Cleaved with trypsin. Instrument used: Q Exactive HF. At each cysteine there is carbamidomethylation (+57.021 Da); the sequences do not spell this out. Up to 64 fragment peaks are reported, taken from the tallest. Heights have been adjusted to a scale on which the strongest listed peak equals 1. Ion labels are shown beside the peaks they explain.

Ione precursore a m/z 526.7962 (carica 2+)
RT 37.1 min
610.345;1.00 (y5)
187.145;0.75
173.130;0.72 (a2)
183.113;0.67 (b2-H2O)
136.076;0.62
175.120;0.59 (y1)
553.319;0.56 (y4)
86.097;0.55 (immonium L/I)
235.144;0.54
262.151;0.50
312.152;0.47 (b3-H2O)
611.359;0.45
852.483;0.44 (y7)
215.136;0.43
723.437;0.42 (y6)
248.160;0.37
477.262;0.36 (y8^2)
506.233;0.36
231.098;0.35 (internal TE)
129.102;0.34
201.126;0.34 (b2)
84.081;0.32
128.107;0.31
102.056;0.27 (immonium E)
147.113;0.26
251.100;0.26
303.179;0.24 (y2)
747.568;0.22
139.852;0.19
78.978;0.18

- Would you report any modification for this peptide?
  No, none to report.

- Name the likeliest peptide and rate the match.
  * VTELGHIQR | almost certain, 99%